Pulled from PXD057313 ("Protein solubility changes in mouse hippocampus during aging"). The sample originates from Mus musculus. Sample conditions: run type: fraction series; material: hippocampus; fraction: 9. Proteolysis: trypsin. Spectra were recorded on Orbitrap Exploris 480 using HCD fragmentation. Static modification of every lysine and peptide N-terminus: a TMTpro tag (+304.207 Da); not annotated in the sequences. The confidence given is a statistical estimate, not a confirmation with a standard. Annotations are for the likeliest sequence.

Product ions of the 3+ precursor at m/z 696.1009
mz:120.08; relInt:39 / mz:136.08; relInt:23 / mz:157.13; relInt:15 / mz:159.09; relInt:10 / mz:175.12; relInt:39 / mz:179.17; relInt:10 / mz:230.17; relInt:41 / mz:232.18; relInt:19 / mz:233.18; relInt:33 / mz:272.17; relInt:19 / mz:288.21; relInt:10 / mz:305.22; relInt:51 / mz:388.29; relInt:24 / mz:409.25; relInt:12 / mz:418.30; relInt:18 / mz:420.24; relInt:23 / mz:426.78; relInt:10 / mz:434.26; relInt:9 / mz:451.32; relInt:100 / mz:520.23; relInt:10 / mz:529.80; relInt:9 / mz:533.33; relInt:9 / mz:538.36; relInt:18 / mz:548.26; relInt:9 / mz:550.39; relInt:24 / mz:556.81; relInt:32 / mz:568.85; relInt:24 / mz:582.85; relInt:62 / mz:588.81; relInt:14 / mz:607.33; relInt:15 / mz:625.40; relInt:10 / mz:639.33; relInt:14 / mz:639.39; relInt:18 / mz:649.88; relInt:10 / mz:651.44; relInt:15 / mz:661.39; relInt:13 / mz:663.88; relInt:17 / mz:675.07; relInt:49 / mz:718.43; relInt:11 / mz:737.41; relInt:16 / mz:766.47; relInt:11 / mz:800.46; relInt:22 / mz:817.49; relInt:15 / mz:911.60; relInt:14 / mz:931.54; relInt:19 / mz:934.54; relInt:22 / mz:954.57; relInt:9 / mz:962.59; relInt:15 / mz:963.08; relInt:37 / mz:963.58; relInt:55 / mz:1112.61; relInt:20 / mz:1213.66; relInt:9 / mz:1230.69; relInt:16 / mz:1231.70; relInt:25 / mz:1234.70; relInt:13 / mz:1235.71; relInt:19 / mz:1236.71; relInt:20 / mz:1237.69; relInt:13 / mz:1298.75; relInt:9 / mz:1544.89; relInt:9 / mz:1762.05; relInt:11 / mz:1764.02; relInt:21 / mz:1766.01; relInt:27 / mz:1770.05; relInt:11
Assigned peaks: y1 +K 451.32; y2 +S 538.36; y3 +L 651.44; y4 +D 766.47; b1 +D 420.24; b2 +L 533.33; b3 +Q 661.39; b8++ 718.43; cleaved tag 305.22
Assignment: DLQGGIKDLSK 90%
Mods: only the fixed ones
Calculated monoisotopic mass: 2085.2615 Da
Explained intensity: 19%
Bonds covered: 7 of 10
Protein match: RalA-binding protein 1 (Ralbp1, Q62172)
Protein positions: 415-425
Species: Mus musculus
Observed mass: 2085.281 Da